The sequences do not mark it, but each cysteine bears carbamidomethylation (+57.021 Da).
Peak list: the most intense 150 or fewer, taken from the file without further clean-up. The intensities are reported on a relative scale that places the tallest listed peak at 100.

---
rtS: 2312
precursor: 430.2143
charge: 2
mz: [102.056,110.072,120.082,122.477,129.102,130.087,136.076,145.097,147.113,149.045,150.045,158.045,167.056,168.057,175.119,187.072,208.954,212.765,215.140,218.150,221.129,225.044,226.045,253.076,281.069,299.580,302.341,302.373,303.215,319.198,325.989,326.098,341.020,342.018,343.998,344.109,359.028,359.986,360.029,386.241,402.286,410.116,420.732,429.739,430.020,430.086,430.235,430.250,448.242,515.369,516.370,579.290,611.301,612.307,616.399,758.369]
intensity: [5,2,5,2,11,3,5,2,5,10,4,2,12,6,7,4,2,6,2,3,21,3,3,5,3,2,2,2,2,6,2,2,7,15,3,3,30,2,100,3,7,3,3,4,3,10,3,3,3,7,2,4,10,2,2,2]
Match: TFYETAK, probability 99%
Calculated monoisotopic mass: 858.4123 Da; Share of listed intensity explained: 21%; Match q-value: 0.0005; Protein: Flavoprotein-like protein YCP4 (YCP4, P25349); Species: Saccharomyces cerevisiae; Precursor neutral mass: 858.414 Da; Order taken from the database: none
What each peak is:
m/z 147.113: y1
m/z 218.150: y2
m/z 319.198: y3
m/z 448.242: y4
m/z 611.301: y5
m/z 758.369: y6
m/z 129.102: y1-H2O
m/z 130.087: y1-NH3
m/z 221.129: a2
m/z 102.056: imm E
m/z 120.082: imm F
m/z 136.076: imm Y
m/z 612.307: y5 13C

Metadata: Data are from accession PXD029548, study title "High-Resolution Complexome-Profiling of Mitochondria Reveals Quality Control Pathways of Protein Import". Sample organism: Saccharomyces cerevisiae. Recorded for this sample: material: isolated mitochondria; extract: digitonin-solubilised protein complexes, blue native gel slice; fraction: gel slice 113. Enzyme used for proteolysis: trypsin. Data were collected on Orbitrap Exploris 480.